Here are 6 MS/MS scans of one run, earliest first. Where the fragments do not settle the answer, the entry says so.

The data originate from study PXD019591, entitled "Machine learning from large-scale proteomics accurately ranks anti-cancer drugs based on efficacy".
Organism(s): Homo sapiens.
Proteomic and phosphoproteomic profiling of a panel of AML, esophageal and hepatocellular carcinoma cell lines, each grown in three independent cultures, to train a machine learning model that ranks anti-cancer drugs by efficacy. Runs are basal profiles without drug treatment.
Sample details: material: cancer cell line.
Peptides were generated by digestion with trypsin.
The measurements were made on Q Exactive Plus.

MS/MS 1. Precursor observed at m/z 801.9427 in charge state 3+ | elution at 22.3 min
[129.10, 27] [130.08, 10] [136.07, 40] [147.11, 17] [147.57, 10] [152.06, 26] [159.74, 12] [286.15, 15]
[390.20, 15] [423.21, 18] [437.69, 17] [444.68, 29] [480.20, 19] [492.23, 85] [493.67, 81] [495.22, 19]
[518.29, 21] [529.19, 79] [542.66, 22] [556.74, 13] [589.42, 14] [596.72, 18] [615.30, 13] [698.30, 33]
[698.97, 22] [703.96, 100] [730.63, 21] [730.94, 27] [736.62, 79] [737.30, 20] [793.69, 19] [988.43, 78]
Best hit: REHS[+79.9663]PDS[+79.9663]DAYNS[+79.9663]GDDKNEK, 98%
Mods: phosphorylation on S4, phosphorylation on S7 and phosphorylation on S12 | Bond coverage: 6 of 18
Fragment matches: 147.11 is y1, 390.20 is y3, 518.29 is y4, 286.15 is b2, 423.21 is b3, 542.66 is b8 2+, 129.10 is y1-H2O, 130.08 is y1-NH3, 615.30 is y5-H2O, 437.69 is y8-H3PO4 2+, 988.43 is y9-H3PO4, 492.23 is b4-H3PO4, 493.67 is b8-H3PO4 2+, 529.19 is b9-H3PO4 2+

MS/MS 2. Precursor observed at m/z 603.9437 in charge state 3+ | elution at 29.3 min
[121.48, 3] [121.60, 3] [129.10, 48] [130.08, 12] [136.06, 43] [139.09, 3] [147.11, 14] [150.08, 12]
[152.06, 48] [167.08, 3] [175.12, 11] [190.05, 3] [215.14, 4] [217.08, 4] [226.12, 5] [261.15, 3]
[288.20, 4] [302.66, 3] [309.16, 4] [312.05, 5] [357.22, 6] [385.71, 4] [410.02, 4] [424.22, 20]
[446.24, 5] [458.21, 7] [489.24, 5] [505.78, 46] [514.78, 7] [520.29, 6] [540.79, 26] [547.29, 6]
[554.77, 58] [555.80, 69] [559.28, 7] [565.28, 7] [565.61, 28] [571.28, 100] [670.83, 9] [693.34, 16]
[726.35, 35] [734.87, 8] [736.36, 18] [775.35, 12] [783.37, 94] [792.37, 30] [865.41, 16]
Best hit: RLYSSEESRPYT[+79.9663]NK, 70%; or RLYSSEES[+79.9663]RPYTNK, 10%
Too few site-determining ions to place the modification firmly.
Fragment matches, assuming the first: 147.11 is y1, 261.15 is y2, 520.29 is b4, 736.36 is b6, 865.41 is b7, 554.77 is b9 2+, 775.35 is b12 2+, 129.10 is y1-H2O, 130.08 is y1-NH3, 302.66 is y5-H3PO4 2+, 424.22 is y7-H3PO4 2+, 726.35 is b12-H3PO4 2+, 783.37 is b13-H3PO4 2+, 571.28 is parent-H3PO4 3+, 217.08 is internal SE

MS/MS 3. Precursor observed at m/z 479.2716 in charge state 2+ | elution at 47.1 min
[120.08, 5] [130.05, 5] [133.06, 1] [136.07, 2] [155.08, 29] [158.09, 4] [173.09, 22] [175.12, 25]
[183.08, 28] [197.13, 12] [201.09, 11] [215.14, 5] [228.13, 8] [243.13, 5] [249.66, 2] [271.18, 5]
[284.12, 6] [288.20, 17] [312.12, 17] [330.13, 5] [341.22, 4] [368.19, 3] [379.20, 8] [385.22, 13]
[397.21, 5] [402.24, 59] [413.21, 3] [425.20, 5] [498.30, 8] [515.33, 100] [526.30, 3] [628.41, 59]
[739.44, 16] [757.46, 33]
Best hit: EAELLNLR, 99%
Mods: none | Bond coverage: 6 of 7 | Peptide ends: one end was not made by the enzyme
Fragment matches: 175.12 is y1, 288.20 is y2, 402.24 is y3, 515.33 is y4, 628.41 is y5, 757.46 is y6, 201.09 is b2, 330.13 is b3, 158.09 is y1-NH3, 271.18 is y2-NH3, 385.22 is y3-NH3, 498.30 is y4-NH3, 249.66 is y4-NH3 2+, 739.44 is y6-H2O, 183.08 is b2-H2O, 312.12 is b3-H2O, 425.20 is b4-H2O, 173.09 is a2, 215.14 is internal EL-CO, 228.13 is internal LN, 243.13 is internal EL, 341.22 is internal LLN

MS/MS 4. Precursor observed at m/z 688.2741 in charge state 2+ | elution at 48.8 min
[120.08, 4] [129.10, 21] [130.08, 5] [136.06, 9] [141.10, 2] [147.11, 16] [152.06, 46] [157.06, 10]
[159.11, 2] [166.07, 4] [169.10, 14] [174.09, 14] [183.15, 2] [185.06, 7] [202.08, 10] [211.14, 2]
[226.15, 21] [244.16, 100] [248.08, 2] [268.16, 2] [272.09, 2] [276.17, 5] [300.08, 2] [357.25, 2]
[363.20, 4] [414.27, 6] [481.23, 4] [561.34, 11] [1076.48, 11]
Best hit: NSDS[+79.9663]DSEFGIPK, 55%; or NSDSDS[+79.9663]EFGIPK, 45%
Too few site-determining ions to place the modification firmly.
Fragment matches, assuming the first: 147.11 is y1, 244.16 is y2, 357.25 is y3, 414.27 is y4, 561.34 is y5, 202.08 is b2, 129.10 is y1-H2O, 130.08 is y1-NH3, 226.15 is y2-H2O, 481.23 is y9-H3PO4 2+, 1076.48 is y10-H3PO4, 185.06 is b2-NH3, 300.08 is b3-NH3, 174.09 is a2, 183.15 is internal IP-CO, 211.14 is internal IP, 268.16 is internal GIP, 120.08 is immonium F

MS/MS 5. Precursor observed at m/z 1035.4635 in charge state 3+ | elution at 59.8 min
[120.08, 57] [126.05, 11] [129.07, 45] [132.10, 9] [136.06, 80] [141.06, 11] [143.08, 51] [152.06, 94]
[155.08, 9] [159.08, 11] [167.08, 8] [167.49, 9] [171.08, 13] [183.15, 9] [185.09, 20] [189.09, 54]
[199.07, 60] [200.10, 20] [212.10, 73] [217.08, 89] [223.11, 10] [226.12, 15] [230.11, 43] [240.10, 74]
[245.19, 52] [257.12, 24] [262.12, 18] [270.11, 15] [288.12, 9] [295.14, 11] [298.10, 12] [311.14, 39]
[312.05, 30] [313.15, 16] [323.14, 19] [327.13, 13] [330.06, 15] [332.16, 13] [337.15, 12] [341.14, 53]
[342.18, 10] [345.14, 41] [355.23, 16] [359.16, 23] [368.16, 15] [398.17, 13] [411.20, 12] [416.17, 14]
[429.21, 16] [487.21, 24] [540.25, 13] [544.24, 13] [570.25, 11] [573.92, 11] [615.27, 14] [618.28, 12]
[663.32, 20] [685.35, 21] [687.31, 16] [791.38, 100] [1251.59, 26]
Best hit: AASEQQADTSGGDSPKDESKPPFSY[+79.9663]AQLI, 35%; or AASEQQADTSGGDS[+79.9663]PKDESKPPFSYAQLI, 30%; or AASEQQADTSGGDSPKDESKPPFS[+79.9663]YAQLI, 5%; or AASEQQADTSGGDSPKDES[+79.9663]KPPFSYAQLI, 5%
Too few site-determining ions to place the modification firmly.
Fragment matches, assuming the first: 132.10 is y1, 245.19 is y2, 687.31 is y5, 143.08 is b2, 230.11 is b3, 359.16 is b4, 487.21 is b5, 615.27 is b6, 355.23 is y3-H2O, 212.10 is b3-H2O, 341.14 is b4-H2O, 270.11 is internal ASE-H2O, 288.12 is internal ASE, 327.13 is internal SEQ-H2O, 332.16 is internal PFS, 342.18 is internal PPF, 345.14 is internal SEQ, 416.17 is internal ASEQ, 429.21 is internal PPFS, 685.35 is internal PKDESK, 120.08 is immonium F

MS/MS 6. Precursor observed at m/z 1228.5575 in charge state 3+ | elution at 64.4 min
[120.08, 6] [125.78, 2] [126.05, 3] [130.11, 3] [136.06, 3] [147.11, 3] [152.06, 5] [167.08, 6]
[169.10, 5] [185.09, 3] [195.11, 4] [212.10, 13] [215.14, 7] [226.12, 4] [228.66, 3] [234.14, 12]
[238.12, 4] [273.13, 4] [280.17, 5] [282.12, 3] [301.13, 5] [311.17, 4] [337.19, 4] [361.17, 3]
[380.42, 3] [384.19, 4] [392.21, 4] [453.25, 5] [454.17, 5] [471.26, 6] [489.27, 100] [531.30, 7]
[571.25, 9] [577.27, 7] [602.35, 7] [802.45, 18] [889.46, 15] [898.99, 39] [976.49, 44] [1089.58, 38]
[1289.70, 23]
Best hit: NWEDNTEKLEDAESS[+79.9663]NPNLQSLLSTDALPSASK, 40%; or NWEDNTEKLEDAES[+79.9663]SNPNLQSLLSTDALPSASK, 35%; or NWEDNT[+79.9663]EKLEDAESSNPNLQSLLSTDALPSASK, 15%
Too few site-determining ions to place the modification firmly.
Fragment matches, assuming the first: 147.11 is y1, 234.14 is y2, 392.21 is y4, 489.27 is y5, 602.35 is y6, 889.46 is y9, 976.49 is y10, 1089.58 is y11, 1289.70 is y13, 301.13 is b2, 471.26 is y5-H2O, 273.13 is a2, 167.08 is internal PS-H2O, 185.09 is internal PS, 212.10 is internal NP, 453.25 is internal PNLQ